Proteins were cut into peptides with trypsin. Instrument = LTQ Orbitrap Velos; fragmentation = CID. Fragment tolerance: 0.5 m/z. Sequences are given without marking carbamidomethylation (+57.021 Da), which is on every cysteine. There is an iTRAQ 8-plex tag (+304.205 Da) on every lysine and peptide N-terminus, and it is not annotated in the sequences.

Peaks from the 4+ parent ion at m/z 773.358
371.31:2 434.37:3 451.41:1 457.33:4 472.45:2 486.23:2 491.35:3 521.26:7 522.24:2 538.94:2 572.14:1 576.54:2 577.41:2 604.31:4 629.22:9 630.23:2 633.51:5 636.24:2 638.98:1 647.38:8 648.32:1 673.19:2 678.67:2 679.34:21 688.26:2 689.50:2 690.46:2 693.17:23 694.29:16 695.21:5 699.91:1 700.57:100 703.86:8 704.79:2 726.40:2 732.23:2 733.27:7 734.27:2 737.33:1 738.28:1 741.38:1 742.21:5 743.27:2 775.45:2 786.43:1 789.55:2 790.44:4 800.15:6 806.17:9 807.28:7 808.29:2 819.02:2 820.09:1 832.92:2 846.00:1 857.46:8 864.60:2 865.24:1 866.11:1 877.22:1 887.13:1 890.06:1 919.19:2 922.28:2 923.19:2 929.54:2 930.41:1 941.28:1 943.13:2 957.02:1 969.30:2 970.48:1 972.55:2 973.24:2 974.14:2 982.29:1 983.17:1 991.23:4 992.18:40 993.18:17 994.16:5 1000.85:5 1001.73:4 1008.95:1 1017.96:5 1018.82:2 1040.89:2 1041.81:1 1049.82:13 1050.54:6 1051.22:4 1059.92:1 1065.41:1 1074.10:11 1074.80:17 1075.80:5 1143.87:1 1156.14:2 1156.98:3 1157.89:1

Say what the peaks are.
{"521.26": "y4", "636.24": "y5", "693.17": "y6", "806.17": "y7", "922.28": "y15++", "1049.82": "y18++", "491.35": "b2", "604.31": "b3", "733.27": "b4", "1000.85": "b16++", "1074.80": "b17++", "857.46": "b21+++", "700.57": "y18+++ or y11++", "992.18": "b7 or b16-H2O++", "522.24": "y4 13C", "734.27": "b4 13C"}

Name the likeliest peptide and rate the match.
EGIESGDPGTDDGRFYFHLGDAM[+15.9949]QR
Estimated confidence: very high, 99%

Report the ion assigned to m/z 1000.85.
The peak at m/z 1000.85 is b16++: the first 16 residues (EGIESGDPGTDDGRFY), charge 2+.